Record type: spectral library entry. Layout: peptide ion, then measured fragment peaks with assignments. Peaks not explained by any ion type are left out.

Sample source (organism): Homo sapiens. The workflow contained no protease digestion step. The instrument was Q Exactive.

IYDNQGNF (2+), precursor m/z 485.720
136.076 ... 1000 [immonium Y]
166.086 ... 721 [y1]
249.160 ... 673 [a2]
263.102 ... 161 [y2-NH3]
277.155 ... 264 [b2]
280.129 ... 88 [y2]
300.128 ... 133 [int NQG]
358.135 ... 133 [int DNQ]
392.183 ... 314 [b3]
393.140 ... 94 [int YDN]
415.157 ... 127 [int DNQG]
478.231 ... 113 [a4]
506.224 ... 536 [b4]
521.201 ... 113 [int YDNQ]
617.255 ... 123 [b5-NH3]
634.284 ... 141 [b5]
674.278 ... 102 [b6-NH3]
691.311 ... 91 [b6]
788.320 ... 90 [b7-NH3]
Estimated confidence: 99%

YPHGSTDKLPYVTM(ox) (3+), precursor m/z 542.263
136.076 ... 342 [immonium Y]
166.053 ... 1000 [y1]
183.150 ... 114 [int LP-CO]
195.088 ... 79 [int HG]
203.103 ... 164 [y2-CH4SO]
211.144 ... 78 [int LP]
233.128 ... 532 [a2]
235.120 ... 49 [int PH]
249.091 ... 143 [y2-H2O]
261.123 ... 588 [b2]
267.101 ... 749 [y2]
360.192 ... 187 [int PYV]
380.173 ... 68 [b3-H2O]
398.181 ... 125 [b3]
608.277 ... 140 [y5-H2O]
626.287 ... 226 [y5]
630.315 ... 82 [b11(2+)]
721.361 ... 281 [y6-H2O]
739.371 ... 47 [y6]
758.316 ... 217 [b7]
886.406 ... 243 [b8]
981.482 ... 169 [b9-H2O]
999.487 ... 271 [b9]
1330.673 ... 143 [a12]
1358.672 ... 74 [b12]
Estimated confidence: 99%

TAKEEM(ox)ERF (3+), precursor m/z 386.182
120.081 ... 174 [immonium F]
145.097 ... 419 [a2]
200.139 ... 175 [int AK]
322.188 ... 268 [y2]
451.227 ... 350 [y3]
460.727 ... 308 [y7-CH4SO(2+)]
492.726 ... 509 [y7(2+)]
598.260 ... 226 [y4]
663.308 ... 299 [y5-CH4SO]
727.312 ... 403 [y5]
792.353 ... 734 [y6-CH4SO]
838.330 ... 275 [y6-H2O]
856.347 ... 1000 [y6]
1055.481 ... 873 [y8]
Estimated confidence: 99%